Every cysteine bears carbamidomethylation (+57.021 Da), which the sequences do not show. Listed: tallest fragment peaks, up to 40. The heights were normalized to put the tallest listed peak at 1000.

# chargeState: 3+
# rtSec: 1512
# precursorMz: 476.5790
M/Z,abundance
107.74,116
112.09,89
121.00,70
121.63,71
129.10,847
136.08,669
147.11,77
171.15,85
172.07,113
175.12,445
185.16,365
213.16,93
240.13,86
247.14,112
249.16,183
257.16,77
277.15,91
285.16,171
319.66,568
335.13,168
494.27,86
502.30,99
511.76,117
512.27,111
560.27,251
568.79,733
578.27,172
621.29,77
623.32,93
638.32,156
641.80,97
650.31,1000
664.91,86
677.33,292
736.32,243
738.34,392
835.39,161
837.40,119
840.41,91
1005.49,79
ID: KYNGIVDCFRR (99%)
Modified residues: only the fixed ones; Elemental formula: C62H98N20O17S; Precursor error: +0.9 ppm; Explained intensity: 63%; Stretches of unproven order: G4-D7, C8-R10
Peak identities: 175.12 y1, 638.32 y4, 319.66 y4++, 511.76 y8++, 568.79 y9++, 650.31 y10++, 621.29 y4-NH3, 736.32 y5-NH3, 835.39 y6-NH3, 1005.49 y8-NH3, 560.27 y9-NH3++, 641.80 y10-NH3++, 172.07 int NG, 185.16 int IV-CO, 213.16 int IV, 285.16 int NGI, 335.13 int YNG, 112.09 Imm-R-NH3, 136.08 Imm-Y

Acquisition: The analysed material came from Aspergillus brasiliensis CBS 101740. The sample: strain: CBS 101740; material: conidia; treatment: untreated control; dose: 0 J/cm2. Digestion was done with trypsin. The experiment used Q Exactive HF as its mass spectrometer.